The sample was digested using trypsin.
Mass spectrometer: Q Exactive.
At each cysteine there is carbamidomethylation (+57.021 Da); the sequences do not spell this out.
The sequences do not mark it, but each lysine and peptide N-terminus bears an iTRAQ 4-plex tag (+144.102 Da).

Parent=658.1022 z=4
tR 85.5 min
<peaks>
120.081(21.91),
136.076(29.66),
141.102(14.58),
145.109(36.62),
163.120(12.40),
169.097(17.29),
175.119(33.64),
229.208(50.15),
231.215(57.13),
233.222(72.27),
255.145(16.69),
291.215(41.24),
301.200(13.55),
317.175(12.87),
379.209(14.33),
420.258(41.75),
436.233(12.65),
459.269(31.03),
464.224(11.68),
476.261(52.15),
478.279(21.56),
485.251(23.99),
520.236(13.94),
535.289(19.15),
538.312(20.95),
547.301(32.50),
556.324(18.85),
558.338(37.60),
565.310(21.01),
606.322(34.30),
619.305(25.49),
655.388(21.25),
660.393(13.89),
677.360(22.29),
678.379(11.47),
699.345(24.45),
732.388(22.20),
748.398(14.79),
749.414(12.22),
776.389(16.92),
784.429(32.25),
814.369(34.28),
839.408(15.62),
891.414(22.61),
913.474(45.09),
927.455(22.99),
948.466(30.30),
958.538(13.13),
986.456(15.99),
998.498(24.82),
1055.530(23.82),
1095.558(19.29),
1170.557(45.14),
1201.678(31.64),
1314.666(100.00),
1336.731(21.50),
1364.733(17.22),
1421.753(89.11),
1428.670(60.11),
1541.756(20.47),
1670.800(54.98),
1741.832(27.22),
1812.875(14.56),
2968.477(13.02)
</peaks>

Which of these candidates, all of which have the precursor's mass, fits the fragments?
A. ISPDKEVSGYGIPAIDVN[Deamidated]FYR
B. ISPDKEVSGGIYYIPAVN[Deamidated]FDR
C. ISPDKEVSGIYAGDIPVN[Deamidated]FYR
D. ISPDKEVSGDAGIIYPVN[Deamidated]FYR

Answer: A

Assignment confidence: 98%
Ion assignments:
1421.753	b11
145.109	intact tag
814.369	y6
175.119	y1
1201.678	b9
136.076	imm Y
998.498	y8
699.345	y5
485.251	y3
927.455	y7
120.081	imm F
1336.731	a10
1095.558	y9
1364.733	b10
958.538	b6
464.224	y7 2+